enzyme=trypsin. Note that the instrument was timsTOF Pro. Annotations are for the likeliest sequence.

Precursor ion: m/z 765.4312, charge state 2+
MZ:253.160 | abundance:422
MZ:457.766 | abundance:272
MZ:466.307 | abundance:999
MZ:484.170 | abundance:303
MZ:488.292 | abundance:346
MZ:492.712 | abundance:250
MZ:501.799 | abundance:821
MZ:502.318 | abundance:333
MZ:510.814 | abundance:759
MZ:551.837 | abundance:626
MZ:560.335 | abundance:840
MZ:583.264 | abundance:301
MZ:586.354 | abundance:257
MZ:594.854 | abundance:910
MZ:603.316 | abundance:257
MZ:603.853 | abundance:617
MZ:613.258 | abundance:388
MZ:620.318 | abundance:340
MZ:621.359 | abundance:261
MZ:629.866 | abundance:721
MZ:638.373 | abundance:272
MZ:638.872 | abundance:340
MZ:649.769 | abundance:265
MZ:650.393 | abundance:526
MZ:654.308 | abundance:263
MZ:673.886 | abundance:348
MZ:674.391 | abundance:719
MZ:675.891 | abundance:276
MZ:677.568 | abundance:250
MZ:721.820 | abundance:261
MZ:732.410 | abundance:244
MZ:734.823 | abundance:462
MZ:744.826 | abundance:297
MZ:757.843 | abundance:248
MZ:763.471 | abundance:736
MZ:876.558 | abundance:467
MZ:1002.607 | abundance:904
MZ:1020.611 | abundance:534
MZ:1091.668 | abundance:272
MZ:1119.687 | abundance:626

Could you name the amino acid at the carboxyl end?
Phenylalanine, symbol F.

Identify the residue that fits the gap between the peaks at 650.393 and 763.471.
Measured gap 113.078 versus residue mass 113.084: a match to leucine or isoleucine (L/I).

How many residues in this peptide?
15 residues long.

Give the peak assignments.
- y7, 654.31
- b4, 466.31
- b6 +PS, 650.39
- b7 +L, 763.47
- b8 +L, 876.56
- b10 +GS, 1020.61
- b10^2+, 510.81
- b11 +V, 1119.69
- b11^2+, 560.34
- b12^2+ +S, 603.85
- b2-NH3, 253.16
- b10-H2O, 1002.61
- b10-H2O^2+, 501.80
- b11-NH3^2+, 551.84
- b12-H2O^2+, 594.85
- b13-H2O^2+, 638.37
- b13-NH3^2+, 638.87
- b14-H2O^2+, 673.89
- b14-NH3^2+, 674.39

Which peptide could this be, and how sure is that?
LRPVPSLLGSVSSAF
Confidence: confident, 99%

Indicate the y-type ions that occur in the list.
y7.

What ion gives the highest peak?
The annotation at m/z 466.307 is b4, which stands for the first 4 residues (LRPV), charge 1+.